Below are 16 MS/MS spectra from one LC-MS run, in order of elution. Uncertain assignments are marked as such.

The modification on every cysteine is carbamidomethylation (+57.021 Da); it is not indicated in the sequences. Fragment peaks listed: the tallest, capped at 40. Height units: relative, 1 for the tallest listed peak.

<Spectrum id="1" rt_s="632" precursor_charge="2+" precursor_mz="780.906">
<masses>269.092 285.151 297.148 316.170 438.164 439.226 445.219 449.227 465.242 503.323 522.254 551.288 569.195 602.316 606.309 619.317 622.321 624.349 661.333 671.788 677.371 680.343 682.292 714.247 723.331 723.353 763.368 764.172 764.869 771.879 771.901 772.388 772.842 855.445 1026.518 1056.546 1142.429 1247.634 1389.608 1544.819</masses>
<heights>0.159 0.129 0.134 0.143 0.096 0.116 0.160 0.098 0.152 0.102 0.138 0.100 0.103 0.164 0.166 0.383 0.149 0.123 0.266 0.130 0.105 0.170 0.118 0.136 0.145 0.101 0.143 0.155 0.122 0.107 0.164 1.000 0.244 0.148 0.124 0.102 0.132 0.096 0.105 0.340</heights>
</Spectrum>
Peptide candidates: unidentified
Observed mass: 1559.797 Da

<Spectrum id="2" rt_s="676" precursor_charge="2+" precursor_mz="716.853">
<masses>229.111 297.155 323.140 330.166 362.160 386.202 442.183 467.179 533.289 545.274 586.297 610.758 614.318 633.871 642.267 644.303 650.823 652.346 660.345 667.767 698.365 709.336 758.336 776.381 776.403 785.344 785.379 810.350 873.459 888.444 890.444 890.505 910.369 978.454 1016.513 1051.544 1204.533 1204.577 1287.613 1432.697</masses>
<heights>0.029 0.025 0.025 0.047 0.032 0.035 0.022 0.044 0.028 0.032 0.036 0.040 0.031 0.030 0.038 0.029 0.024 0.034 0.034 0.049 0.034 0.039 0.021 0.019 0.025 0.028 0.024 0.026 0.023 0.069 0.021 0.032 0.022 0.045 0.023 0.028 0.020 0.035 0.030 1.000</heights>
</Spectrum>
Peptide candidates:
* DLTSQLNEKNDR (prob. 75%)
Observed mass: 1431.691 Da
Ion assignments:
- b3, 330.166
- y5-NH3, 644.303
- y11-NH3(2+), 650.823
- y6-NH3, 758.336
- y7, 888.444
- y8, 1016.513
- y10, 1204.577
- p, 1432.697

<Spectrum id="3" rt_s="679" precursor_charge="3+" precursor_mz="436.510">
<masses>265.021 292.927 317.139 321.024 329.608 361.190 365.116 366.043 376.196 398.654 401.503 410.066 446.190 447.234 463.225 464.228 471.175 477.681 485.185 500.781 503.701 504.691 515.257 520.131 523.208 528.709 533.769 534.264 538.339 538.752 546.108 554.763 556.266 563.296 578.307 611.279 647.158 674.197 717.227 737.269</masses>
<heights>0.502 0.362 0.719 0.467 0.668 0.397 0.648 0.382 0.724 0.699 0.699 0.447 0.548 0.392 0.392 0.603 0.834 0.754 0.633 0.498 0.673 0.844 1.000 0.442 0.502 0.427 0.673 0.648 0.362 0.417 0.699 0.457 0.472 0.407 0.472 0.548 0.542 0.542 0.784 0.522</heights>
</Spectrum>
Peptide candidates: no reliable match
Observed mass: 1306.508 Da

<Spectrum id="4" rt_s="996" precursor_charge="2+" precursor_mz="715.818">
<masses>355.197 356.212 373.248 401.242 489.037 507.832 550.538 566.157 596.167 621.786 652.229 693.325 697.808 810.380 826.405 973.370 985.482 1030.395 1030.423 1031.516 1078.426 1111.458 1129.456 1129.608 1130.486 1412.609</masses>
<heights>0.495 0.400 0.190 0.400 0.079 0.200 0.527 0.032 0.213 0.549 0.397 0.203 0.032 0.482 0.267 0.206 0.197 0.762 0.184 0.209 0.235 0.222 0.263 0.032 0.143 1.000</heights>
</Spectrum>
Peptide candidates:
* LSSISDCDVCFK (prob. 40%)
Observed mass: 1429.621 Da
Ion assignments:
- b4, 401.242
- y8, 1030.395

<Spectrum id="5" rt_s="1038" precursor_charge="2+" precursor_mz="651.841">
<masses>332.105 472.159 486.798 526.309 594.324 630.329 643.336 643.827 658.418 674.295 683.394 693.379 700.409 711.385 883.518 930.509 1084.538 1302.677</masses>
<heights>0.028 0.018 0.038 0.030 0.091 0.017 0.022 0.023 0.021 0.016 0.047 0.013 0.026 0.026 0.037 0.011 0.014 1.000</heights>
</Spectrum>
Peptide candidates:
* DTDASIANALRR (prob. 90%)
Explained intensity: 87%
Observed mass: 1301.667 Da
Ion assignments:
- b3, 332.105
- b5-H2O, 472.159
- y11(2+), 594.324
- p-NH3(2+), 643.336
- b7, 674.295
- y6-NH3, 683.394
- y6, 700.409
- y8-NH3, 883.518
- p, 1302.677

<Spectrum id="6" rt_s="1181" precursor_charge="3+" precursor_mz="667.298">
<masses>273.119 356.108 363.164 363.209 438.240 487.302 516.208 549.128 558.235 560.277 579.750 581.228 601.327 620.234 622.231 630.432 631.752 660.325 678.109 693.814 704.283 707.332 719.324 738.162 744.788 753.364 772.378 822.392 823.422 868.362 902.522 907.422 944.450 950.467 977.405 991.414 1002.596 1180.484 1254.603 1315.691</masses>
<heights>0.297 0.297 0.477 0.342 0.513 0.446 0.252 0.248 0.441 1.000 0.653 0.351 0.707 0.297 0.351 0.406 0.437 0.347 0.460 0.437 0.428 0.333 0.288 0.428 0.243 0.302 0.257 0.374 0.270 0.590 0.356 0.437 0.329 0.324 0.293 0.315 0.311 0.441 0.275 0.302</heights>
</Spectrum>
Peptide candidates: unidentified
Observed mass: 1998.872 Da

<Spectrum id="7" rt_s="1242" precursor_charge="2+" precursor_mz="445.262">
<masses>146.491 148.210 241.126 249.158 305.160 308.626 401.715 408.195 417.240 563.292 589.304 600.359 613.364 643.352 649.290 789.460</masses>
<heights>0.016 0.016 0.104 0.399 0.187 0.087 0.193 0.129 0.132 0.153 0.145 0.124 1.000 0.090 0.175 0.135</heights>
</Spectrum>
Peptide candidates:
* YIPVIER (prob. 30%)
Observed mass: 888.509 Da
Ion assignments:
- a2, 249.158
- y3, 417.240
- y5, 613.364

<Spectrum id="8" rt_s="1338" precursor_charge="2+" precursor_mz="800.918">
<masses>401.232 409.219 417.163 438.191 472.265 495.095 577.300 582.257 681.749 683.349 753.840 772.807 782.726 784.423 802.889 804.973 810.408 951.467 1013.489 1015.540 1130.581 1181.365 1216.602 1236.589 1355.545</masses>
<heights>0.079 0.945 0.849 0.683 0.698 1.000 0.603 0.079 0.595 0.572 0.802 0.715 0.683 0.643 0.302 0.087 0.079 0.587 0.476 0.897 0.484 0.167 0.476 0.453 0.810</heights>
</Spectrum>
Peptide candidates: unassigned
Observed mass: 1599.821 Da

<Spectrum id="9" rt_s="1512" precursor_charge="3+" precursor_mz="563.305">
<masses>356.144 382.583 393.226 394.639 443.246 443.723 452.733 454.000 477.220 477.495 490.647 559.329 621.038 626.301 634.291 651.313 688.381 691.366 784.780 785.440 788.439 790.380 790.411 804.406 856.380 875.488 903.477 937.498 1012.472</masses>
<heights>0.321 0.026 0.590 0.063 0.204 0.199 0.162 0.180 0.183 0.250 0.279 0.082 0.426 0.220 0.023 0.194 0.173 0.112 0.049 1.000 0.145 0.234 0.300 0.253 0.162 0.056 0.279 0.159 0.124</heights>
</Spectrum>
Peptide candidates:
* GIFRTDNVPEEAVIK (prob. 60%)
Observed mass: 1686.893 Da
Ion assignments:
- y7(2+), 393.226
- b8-NH3(2+), 443.723
- y6, 688.381
- y7, 785.440
- b7, 804.406
- b8, 903.477

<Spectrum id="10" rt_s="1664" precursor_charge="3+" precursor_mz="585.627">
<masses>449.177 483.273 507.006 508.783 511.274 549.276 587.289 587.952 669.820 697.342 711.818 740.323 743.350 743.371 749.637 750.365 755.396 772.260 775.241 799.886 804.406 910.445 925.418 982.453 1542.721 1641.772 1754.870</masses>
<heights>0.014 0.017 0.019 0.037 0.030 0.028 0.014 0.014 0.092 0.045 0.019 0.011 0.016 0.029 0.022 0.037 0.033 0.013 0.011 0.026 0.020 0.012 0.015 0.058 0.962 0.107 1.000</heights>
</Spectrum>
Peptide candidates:
* LVGFQDLGGKDDFSTR (prob. 90%)
Explained intensity: 84%
Observed mass: 1753.859 Da
Ion assignments:
- y12(2+), 669.820
- y6, 740.323
- y13(2+), 743.350
- b7-H2O, 755.396
- y9, 982.453
- y14, 1542.721
- y15, 1641.772
- p, 1754.870

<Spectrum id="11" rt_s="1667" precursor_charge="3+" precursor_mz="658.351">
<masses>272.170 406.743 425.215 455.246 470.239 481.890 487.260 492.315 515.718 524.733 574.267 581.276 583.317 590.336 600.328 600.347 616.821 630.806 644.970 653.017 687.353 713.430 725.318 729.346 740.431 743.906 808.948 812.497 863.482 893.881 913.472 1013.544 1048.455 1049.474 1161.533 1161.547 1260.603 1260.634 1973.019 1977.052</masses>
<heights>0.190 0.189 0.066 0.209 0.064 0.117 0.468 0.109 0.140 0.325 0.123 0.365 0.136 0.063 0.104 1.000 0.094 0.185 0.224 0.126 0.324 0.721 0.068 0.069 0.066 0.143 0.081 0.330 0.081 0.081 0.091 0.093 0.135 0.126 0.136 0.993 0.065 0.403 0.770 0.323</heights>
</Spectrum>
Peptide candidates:
* EQLKTIIPMEEAEKWK (prob. 25%)
Observed mass: 1972.031 Da
Ion assignments:
- y9(2+), 574.267
- b5-NH3, 583.317
- y4, 590.336
- b5, 600.328
- y10(2+), 630.806
- y11(2+), 687.353
- b6, 713.430
- y15-H2O(2+), 913.472
- y10, 1260.634
- p, 1973.019

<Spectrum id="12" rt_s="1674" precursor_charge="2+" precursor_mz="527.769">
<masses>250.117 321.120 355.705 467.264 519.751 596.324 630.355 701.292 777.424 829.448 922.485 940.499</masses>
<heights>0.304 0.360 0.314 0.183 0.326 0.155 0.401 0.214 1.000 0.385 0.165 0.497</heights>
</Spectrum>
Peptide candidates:
* NYFENLVR (prob. 85%)
Explained intensity: 55%
Observed mass: 1053.523 Da
Ion assignments:
- a2, 250.117
- y5, 630.355
- y6, 777.424
- y7-H2O, 922.485
- y7, 940.499

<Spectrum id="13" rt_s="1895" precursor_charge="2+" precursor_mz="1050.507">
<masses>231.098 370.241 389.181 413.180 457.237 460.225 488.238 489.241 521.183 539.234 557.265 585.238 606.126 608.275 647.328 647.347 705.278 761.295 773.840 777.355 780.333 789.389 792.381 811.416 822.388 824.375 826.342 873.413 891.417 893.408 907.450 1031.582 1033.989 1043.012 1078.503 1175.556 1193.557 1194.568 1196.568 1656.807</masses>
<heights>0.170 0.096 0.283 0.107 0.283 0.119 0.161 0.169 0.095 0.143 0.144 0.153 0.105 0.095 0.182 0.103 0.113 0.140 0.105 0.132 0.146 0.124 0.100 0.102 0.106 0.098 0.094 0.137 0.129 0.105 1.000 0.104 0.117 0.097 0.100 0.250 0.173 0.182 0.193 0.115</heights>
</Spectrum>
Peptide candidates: not identified
Observed mass: 2098.999 Da

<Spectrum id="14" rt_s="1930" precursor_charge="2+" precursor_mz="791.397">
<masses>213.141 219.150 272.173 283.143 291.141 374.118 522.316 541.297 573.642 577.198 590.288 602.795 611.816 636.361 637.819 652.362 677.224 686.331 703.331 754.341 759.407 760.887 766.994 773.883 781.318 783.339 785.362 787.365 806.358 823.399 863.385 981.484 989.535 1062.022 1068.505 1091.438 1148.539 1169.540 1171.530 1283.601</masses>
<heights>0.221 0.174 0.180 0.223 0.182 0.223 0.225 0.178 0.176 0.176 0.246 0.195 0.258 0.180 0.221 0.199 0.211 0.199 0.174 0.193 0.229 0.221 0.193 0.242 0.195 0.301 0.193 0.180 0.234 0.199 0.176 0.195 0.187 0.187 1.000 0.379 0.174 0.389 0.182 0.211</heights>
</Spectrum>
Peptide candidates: unknown
Observed mass: 1580.779 Da

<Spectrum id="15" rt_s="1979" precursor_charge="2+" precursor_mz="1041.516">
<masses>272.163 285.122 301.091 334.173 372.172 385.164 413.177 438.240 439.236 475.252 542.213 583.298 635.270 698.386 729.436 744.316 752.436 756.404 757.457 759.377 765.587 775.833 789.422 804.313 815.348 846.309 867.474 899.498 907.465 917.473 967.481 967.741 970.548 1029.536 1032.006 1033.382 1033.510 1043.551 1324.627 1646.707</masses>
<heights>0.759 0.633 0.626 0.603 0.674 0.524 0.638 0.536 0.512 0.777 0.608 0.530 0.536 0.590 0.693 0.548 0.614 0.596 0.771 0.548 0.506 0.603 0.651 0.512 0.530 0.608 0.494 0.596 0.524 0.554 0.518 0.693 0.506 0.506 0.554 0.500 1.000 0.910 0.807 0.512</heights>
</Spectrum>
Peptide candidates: no peptide assigned
Observed mass: 2081.017 Da

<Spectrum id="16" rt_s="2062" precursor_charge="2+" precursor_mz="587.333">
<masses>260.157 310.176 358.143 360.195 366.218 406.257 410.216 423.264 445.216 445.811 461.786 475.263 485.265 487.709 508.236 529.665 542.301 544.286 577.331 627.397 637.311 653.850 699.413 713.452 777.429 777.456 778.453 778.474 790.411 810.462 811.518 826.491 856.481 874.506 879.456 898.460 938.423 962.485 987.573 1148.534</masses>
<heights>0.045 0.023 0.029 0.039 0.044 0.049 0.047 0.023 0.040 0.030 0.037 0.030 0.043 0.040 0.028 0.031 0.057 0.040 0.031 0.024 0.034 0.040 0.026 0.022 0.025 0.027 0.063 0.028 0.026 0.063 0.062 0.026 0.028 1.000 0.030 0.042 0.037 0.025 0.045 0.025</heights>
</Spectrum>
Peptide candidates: no peptide assigned
Observed mass: 1172.651 Da

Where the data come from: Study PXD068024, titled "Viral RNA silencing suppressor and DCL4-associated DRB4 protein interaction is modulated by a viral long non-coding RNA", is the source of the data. The sample was sourced from Nicotiana benthamiana. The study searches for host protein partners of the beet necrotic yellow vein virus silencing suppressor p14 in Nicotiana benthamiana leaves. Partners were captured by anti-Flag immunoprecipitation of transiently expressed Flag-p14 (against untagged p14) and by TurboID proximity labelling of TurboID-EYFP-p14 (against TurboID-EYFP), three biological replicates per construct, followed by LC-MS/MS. Recorded for this sample: material: leaf; treatment: TurboID-EYFP-p14 (bait); extract: streptavidin enrichment of biotinylated proteins; dose: 200 µM biotin; time: 40 h post-infiltration plus 6 h biotin; method: timsTOF Pro 2, DDA. Proteolysis: trypsin.